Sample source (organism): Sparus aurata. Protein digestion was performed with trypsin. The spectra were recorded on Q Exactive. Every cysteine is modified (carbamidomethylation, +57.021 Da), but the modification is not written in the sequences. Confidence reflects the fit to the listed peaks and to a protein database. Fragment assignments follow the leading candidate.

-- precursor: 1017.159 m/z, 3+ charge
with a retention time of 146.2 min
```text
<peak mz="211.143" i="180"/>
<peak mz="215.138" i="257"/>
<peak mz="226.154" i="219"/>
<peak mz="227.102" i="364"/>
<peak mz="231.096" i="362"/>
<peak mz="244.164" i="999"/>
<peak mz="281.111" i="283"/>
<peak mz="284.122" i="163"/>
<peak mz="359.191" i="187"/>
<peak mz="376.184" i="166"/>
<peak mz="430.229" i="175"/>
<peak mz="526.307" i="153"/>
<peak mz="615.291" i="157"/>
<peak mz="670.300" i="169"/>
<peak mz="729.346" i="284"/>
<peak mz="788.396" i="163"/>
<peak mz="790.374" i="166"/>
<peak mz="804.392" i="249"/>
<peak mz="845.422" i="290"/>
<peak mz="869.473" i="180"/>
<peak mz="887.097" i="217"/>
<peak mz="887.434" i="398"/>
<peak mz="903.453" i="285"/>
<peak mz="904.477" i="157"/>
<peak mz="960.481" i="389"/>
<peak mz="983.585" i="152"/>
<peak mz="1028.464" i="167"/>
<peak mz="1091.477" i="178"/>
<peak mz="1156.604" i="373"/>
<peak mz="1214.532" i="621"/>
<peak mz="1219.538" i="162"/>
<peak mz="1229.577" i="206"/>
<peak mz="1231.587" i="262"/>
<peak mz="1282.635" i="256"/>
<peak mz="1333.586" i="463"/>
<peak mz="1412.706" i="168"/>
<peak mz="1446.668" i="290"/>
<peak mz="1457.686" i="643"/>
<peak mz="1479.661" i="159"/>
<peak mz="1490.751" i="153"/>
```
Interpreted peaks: y2 +PK (244.164), y3 +D (359.191), y4 +A (430.229), y7 +CVV (788.396), y11 (1231.587), y13 +PE (1457.686), y13^2 (729.346), b2 +LP (211.143), b7 (804.392), b8 +V (903.453), b9 +G (960.481), b11 +PV (1156.604), y2-H2O (226.154), internal ADP (284.122), internal PESQLD (670.300)
Possible sequences:
* LPIYMGEVGPVWSYPESQLDCVVADPK 0.90
Molecular formula: C139H209N31O42S2
Calculated monoisotopic mass: 3048.4613 Da
Matched intensity: 44%
Protein's organism: Sparus aurata
Order not shown by the fragments: L1-P2, I3-E7, P10-V11, W12-Y14, P15-E16, S17-D20, C21-V23, P26-K27